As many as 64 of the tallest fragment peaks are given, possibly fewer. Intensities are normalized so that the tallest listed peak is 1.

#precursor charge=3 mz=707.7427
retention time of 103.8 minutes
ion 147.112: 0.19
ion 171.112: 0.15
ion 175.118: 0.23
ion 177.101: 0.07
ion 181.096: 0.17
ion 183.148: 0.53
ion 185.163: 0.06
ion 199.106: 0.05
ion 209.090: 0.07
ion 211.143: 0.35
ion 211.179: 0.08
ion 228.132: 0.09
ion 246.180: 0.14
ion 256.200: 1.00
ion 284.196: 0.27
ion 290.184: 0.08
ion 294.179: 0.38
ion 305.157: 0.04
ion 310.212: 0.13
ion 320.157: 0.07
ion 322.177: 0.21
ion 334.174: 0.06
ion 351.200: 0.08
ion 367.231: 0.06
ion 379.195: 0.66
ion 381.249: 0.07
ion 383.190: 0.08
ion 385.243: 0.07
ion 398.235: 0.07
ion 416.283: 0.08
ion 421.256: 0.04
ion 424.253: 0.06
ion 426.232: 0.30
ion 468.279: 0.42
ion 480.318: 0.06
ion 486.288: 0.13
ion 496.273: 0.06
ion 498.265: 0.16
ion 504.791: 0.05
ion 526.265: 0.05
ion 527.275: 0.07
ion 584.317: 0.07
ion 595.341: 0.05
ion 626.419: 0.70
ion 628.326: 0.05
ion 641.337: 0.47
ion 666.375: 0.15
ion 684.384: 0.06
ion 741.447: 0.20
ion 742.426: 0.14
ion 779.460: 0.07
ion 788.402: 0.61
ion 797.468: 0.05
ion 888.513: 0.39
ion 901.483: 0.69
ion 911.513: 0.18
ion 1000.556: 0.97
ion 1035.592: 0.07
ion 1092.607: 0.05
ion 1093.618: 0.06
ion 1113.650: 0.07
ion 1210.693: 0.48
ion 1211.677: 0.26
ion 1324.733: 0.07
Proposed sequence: [+57.0215]-LITTPTLNPIVIFGYVFR
P(correct): 85%
Other possibilities: -
Elemental formula: C103H161N23O25
Calculated mass: 2120.2034 Da
Mass error: +1.4 ppm
Intensity explained: 63%
Cleavages seen: 15 of 17
Source protein: Photosystem II CP43 reaction center protein (psbC, A0A6B9XQU0)
Protein positions: 196-213
Measured neutral mass: 2120.206 Da
Interpreted peaks: 171.11 b1, 175.12 y1, 181.10 internal TP-H2O, 183.15 internal PI-CO, 199.11 internal TP, 211.14 internal PI, 228.13 internal LN, 256.20 a2, 284.20 b2, 305.16 y2-NH3, 310.21 internal PIV, 320.16 internal GYV, 367.23 b3-H2O, 385.24 b3, 421.26 y3, 424.25 internal NPIV, 426.23 internal PTLN, 468.28 b4-H2O, 486.29 b4, 584.32 y4, 641.34 y5, 666.38 b6-H2O, 684.38 b6, 779.46 b7-H2O, 788.40 y6, 797.47 b7, 901.48 y7, 911.51 b8, 1000.56 y8, 1113.65 y9, 1210.69 y10, 1324.73 y11

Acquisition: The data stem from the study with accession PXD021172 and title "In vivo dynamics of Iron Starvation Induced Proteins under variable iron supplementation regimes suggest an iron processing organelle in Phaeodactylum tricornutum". Organism(s): Phaeodactylum tricornutum. Sample details: material: cells. The protease used was trypsin. MS used: Q Exactive Plus.